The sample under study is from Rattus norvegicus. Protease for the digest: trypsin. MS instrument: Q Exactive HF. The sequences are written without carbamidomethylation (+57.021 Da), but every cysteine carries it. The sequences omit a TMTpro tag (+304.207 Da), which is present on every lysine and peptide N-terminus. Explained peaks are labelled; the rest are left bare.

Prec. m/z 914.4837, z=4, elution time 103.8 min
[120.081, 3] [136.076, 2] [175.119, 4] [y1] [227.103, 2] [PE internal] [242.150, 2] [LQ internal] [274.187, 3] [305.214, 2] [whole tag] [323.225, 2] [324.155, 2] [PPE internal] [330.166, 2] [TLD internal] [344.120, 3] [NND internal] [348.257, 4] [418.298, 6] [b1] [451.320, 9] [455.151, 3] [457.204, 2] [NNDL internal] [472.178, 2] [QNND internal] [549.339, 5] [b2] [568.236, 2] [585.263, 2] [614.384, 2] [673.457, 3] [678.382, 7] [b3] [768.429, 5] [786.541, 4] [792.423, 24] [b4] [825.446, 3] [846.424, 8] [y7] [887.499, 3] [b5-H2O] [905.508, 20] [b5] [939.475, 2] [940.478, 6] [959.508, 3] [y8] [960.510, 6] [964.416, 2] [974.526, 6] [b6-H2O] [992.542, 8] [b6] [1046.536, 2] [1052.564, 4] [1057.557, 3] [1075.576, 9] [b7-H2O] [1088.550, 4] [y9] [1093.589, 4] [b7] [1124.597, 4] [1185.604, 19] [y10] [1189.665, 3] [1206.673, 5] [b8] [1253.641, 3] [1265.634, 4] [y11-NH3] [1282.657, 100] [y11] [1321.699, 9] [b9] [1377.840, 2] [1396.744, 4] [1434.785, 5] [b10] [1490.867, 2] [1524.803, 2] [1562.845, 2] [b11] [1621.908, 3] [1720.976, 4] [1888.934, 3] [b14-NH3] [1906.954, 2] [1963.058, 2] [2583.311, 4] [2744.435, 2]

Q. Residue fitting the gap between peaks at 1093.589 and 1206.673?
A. Observed 113.084, residue mass 113.084, matched to leucine or isoleucine (L/I).

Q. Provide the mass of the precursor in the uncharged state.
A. 3653.906 Da, which is the difference m/z − 1.00728 multiplied by 4.

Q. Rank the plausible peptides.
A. LMENLSTLDLQNNDLLQIPPELGNCVQLR - 99%

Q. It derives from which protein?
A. Leucine rich repeat containing 40 (Lrrc40, A0A8I6GL58), residues 540 to 568.

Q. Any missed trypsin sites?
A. Count: 0.

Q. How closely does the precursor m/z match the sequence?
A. We calculate m/z 914.4843, so the error is -0.7 ppm.

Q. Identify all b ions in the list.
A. b1, b2, b3, b4, b5, b6, b7, b8, b9, b10 and b11.